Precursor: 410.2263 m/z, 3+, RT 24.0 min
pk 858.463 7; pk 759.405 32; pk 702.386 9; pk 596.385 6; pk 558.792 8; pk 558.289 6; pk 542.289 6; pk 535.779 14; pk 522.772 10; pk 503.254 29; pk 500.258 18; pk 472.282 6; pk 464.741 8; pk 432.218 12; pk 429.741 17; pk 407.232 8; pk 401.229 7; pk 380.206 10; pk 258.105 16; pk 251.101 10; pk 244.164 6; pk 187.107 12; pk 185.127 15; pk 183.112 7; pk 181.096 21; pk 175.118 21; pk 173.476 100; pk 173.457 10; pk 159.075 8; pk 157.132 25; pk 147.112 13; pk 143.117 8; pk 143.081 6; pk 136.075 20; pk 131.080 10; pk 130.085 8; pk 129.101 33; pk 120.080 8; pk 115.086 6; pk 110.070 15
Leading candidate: LAADIGKGAAE(cam)R 0.65; LAADIGK(cam)GAAER 0.15
These differ only in where the modification sits.
Neutral mass: 1227.657 Da
Annotation (best match):
ion	m/z
y4	503.25
a2	157.13
y2^2	181.10
y1	175.12
y8^2	429.74
AAD internal	258.11
b2	185.13
y3	432.22
y10^2	522.77
y11^2 iso1	558.79
y11^2	558.29

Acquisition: The biological material was derived from Labeo rohita. Conditions of this sample: material: intestine tissue; treatment: vehicle (PBS injection); time: 48 hours post infection. Digestion: trypsin. Instrument used: Orbitrap Fusion. Fragmentation used: HCD.